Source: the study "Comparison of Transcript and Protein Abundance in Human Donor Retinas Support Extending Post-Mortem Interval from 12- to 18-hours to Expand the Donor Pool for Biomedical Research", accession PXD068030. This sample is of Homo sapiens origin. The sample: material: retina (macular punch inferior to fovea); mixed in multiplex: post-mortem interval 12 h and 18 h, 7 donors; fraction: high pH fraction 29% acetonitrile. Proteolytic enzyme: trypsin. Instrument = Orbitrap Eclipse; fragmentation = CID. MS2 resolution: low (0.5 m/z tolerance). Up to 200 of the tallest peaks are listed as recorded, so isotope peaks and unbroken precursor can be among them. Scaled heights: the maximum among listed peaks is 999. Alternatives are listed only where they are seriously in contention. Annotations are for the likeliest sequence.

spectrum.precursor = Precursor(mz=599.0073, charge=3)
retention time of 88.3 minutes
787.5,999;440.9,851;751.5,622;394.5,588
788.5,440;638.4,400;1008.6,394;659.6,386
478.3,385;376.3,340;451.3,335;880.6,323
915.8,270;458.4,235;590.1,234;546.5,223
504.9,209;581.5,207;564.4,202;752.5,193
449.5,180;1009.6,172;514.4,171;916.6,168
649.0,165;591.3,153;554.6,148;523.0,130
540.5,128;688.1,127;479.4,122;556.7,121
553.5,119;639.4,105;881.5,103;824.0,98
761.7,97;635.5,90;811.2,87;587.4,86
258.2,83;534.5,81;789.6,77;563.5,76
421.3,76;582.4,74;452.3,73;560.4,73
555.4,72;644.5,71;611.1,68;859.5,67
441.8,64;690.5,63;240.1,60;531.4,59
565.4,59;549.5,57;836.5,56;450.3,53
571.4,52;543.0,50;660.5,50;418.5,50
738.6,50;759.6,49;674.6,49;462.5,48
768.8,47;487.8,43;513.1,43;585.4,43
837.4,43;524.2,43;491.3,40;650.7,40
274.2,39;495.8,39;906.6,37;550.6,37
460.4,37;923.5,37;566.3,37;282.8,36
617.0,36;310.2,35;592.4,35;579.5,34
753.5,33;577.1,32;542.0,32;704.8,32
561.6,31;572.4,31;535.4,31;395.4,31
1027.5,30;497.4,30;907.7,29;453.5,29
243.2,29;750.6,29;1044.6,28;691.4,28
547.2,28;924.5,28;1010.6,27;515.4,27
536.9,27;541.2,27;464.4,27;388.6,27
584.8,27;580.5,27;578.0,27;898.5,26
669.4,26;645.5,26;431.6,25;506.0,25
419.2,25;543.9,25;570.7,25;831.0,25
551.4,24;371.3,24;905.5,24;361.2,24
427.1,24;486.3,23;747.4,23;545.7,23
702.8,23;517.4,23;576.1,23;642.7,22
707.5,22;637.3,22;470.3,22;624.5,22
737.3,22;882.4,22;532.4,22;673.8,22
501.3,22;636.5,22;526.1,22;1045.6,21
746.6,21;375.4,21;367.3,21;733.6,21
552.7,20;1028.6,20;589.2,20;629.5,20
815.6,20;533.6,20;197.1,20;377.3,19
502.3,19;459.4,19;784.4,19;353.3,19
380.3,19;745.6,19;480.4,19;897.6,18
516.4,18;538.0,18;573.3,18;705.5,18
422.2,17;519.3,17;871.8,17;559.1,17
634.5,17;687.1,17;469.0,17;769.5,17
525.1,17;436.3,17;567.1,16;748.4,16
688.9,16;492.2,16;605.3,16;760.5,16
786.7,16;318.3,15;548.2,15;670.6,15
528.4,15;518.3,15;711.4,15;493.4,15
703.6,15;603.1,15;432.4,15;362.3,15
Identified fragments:
m/z 274.2: y2
m/z 421.3: y3
m/z 478.3: y4
m/z 690.5: y6
m/z 787.5: y7
m/z 394.5: y7 2+
m/z 458.4: y8 2+
m/z 1044.6: y9
m/z 523.0: y9 2+
m/z 376.3: b1
m/z 491.3: b2
m/z 638.4: b3
m/z 751.5: b4
m/z 880.6: b5
m/z 440.9: b5 2+
m/z 1008.6: b6
m/z 504.9: b6 2+
m/z 553.5: b7 2+
m/z 659.6: b9 2+
m/z 688.1: b10 2+
m/z 761.7: b11 2+
m/z 811.2: b12 2+
m/z 377.3: b1 13C
m/z 422.2: y3 13C
m/z 479.4: y4 13C
m/z 492.2: b2 13C
m/z 639.4: b3 13C
m/z 691.4: y6 13C
m/z 752.5: b4 13C
m/z 788.5: y7 13C
m/z 881.5: b5 13C
m/z 1009.6: b6 13C
m/z 1045.6: y9 13C
Proposed peptide: [TMTpro]-ADFLEQPVLGFVR
Conf.: firm
Error: +0.0 ppm | Matched intensity: 50% | Bond coverage: 11 of 12 | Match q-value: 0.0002 | Protein match: Band 3 anion transport protein (SLC4A1, P02730) | Stretches of unproven order: V8-L9